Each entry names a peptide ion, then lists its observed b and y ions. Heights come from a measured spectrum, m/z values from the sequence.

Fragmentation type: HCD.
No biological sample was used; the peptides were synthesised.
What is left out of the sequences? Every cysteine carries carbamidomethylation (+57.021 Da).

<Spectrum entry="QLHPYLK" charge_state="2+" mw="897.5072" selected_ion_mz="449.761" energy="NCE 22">
<masses>147.113 242.150 260.197 329.190 379.209 385.732 423.260 520.313 657.372 752.409</masses>
<heights>31 18 10 29 22 4 10 100 55 15</heights>
<annotation>"y(1)" "b(2)" "y(2)" "y(5)^2" "b(3)" "y(6)^2" "y(3)" "y(4)" "y(5)" "b(6)"</annotation>
</Spectrum>

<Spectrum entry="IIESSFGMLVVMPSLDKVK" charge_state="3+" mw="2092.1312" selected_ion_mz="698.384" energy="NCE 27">
<masses>147.113 227.175 246.181 356.218 374.276 393.740 443.250 459.260 489.303 558.328 602.387 614.870 680.391 708.901 782.435 786.472 825.952 865.412 869.468 917.512 924.486 933.989 978.496 990.531 1016.581 1077.565 1115.649 1176.633 1228.733 1359.774 1416.795 1563.864</masses>
<heights>3 44 2 6 3 8 1 6 3 4 1 3 3 9 8 59 9 7 30 37 1 100 7 19 47 5 26 1 14 3 6 1</heights>
<annotation>"y(1)" "b(2)" "y(2)" "b(3)" "y(3)" "y(7)^2" "b(4)" "y(8)^2" "y(4)" "y(10)^2" "y(5)" "y(11)^2" "y(12)^2" "y(13)^2" "y(14)^2" "y(7)" "y(15)^2" "b(8)" "y(16)^2" "y(8)" "b(17)^2" "y(17)^2" "b(9)" "y(18)^2" "y(9)" "b(10)" "y(10)" "b(11)" "y(11)" "y(12)" "y(13)" "y(14)"</annotation>
</Spectrum>

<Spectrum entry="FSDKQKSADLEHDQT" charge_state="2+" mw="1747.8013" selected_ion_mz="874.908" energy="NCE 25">
<masses>500.210 606.288 700.344 742.337 751.350 815.379 1007.479 1015.433 1249.606</masses>
<heights>50 25 25 50 100 100 25 50 25</heights>
<annotation>"y(4)" "b(5)" "y(12)^2" "y(6)" "b(13)^2" "b(14)^2" "b(9)" "y(9)" "b(11)"</annotation>
</Spectrum>

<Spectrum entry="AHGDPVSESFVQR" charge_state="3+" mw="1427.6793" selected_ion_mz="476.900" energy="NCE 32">
<masses>175.119 191.079 201.627 209.103 239.606 266.125 289.140 303.178 332.656 381.152 383.198 397.177 402.246 426.714 440.693 478.204 514.228 549.314 577.273 636.346 664.305 765.389 793.348 852.421 880.380</masses>
<heights>33 4 1 23 5 5 4 36 5 76 7 1 60 11 1 100 2 43 51 83 12 24 13 62 6</heights>
<annotation>"y(1)" "b(4)^2" "y(3)^2" "b(2)" "b(5)^2" "b(3)" "b(6)^2" "y(2)" "b(7)^2" "b(4)" "y(6)^2" "b(8)^2" "y(3)" "y(7)^2" "b(9)^2" "b(5)" "b(10)^2" "y(4)" "b(6)" "y(5)" "b(7)" "y(6)" "b(8)" "y(7)" "b(9)"</annotation>
</Spectrum>

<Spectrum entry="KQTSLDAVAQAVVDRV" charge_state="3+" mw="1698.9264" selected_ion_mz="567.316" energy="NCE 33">
<masses>118.086 244.645 257.161 274.187 294.179 337.179 358.208 372.698 389.214 393.727 422.232 429.246 445.241 457.751 488.283 521.780 557.299 558.325 587.351 658.388 673.352 744.389 786.447 791.931 843.457 857.484 914.494 1042.553 1113.590</masses>
<heights>8 2 5 27 5 7 4 21 36 4 24 4 4 19 95 6 11 9 94 100 25 88 43 1 51 29 17 4 4</heights>
<annotation>"y(1)" "y(4)^2" "b(2)" "y(2)" "y(5)^2" "b(6)^2" "b(3)" "b(7)^2" "y(3)" "y(7)^2" "b(8)^2" "y(8)^2" "b(4)" "b(9)^2" "y(4)" "b(10)^2" "b(11)^2" "b(5)" "y(5)" "y(6)" "b(6)" "b(7)" "y(7)" "b(15)^2" "b(8)" "y(8)" "b(9)" "b(10)" "b(11)"</annotation>
</Spectrum>

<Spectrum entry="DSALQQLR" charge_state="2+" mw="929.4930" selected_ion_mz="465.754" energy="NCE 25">
<masses>175.119 203.066 272.664 274.103 288.203 329.206 364.724 387.187 408.240 416.262 515.246 544.320 657.404 728.441 756.389</masses>
<heights>16 19 6 45 13 15 11 12 3 39 2 100 61 36 1</heights>
<annotation>"y(1)" "b(2)" "y(4)^2" "b(3)" "y(2)" "y(5)^2" "y(6)^2" "b(4)" "y(7)^2" "y(3)" "b(5)" "y(4)" "y(5)" "y(6)" "b(7)"</annotation>
</Spectrum>